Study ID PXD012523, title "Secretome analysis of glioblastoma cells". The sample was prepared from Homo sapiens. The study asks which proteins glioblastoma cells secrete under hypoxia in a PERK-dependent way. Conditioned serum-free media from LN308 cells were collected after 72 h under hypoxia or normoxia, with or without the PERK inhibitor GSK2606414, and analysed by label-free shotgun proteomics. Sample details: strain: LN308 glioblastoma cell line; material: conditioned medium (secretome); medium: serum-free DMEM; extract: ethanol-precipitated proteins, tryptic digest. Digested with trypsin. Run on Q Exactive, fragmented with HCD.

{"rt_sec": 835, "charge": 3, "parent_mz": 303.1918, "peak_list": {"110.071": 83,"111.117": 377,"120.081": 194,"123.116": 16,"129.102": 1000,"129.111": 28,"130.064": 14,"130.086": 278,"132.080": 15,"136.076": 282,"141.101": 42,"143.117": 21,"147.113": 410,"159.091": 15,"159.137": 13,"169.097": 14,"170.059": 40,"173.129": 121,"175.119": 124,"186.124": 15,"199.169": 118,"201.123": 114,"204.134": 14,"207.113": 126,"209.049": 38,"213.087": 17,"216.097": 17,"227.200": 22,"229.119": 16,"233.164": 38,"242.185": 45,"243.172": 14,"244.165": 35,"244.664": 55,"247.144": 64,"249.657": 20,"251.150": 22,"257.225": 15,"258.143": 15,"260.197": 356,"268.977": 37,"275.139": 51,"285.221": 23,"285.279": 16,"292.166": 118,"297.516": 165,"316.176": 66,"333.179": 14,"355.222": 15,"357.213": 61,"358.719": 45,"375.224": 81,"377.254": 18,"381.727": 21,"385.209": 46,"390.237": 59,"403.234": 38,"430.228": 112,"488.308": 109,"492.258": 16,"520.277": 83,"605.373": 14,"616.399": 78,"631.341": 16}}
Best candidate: KYKLDIK
Estimated confidence: 99%
Calculated mass: 906.5539 Da
Precursor error: -0.3 ppm
Share of listed intensity explained: 60%
Backbone bonds with an ion: 6 of 6
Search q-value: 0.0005
Protein: Heat shock 70 kDa protein 4 (HSPA4, P34932)
Protein positions: 251-257
Measured neutral mass: 906.554 Da
Residues whose order the peaks leave open: none
Labelled peaks: y1-H2O+ = 129.102; y1-NH3+ = 130.086; imm(Y) = 136.076; y1+ = 147.113; y2-H2O+ = 242.185; y2-NH3+ = 243.172; y2+ = 260.197; b2-NH3+ = 275.139; b2+ = 292.166; p-NH3+++ = 297.516; b5-NH3++ = 316.176; y3-H2O+ = 357.213; y3+ = 375.224; y6-NH3++ = 381.727; y6++ = 390.237; b3-NH3+ = 403.234; y4+ = 488.308; internal YKLD = 520.277; y5+ = 616.399; b5-NH3+ = 631.341